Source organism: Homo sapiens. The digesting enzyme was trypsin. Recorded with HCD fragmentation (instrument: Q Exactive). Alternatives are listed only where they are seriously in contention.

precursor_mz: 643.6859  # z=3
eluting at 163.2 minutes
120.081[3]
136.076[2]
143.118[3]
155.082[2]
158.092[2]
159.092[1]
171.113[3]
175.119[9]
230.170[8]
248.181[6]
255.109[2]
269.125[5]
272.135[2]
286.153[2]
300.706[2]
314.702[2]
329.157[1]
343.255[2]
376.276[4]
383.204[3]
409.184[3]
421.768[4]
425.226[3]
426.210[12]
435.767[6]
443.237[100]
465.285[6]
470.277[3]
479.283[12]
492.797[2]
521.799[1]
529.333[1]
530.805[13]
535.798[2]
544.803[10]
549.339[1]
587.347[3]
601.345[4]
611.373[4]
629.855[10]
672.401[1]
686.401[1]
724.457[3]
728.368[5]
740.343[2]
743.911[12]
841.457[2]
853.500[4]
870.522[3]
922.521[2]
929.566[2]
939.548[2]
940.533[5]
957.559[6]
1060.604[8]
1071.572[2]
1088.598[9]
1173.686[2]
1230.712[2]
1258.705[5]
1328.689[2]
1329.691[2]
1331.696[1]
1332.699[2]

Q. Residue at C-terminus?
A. Arginine, R.

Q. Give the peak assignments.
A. y4 (443.24); y4-NH3 (426.21); b11 2+ (743.91); b6 2+ (479.28); b7 2+ (544.80); b9 2+ (629.86); y1 (175.12); b7 (1088.60); a7 (1060.60); intact tag (230.17); b5 2+ (435.77); b6 (957.56); b6-NH3 (940.53); b9 (1258.71); internal PGN (269.13); y7 (728.37); b8 2+ (601.35); b5-NH3 (853.50); b3-NH3 (611.37); y4-H2O (425.23); b6-H2O 2+ (470.28); internal IG-CO (143.12); b4-NH3 (724.46); b5 (870.52); internal IG (171.11); b6-H2O (939.55); internal RE (286.15); b7-NH3 (1071.57); y2-NH3 (272.14); y1-NH3 (158.09); a6 (929.57); b3 2+ (314.70); internal PG (155.08); b7-H2O 2+ (535.80); y8 (841.46); b1 (343.26); a9 (1230.71); b10 2+ (686.40); y3-NH3 (329.16)

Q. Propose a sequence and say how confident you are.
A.
1. [TMT6plex]-IRELESMIGIDPGNR (confident, 99%)

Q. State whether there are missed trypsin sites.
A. Cleavage was missed after R2, for a total of 1.

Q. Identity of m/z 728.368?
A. It is y7 at m/z 728.368: the last 7 residues (GIDPGNR), charge 1+.

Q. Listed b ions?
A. b1, b3, b5, b6, b7, b8, b9, b10 and b11.

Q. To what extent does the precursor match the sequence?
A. A theoretical m/z of 643.6857 puts the error at +0.3 ppm.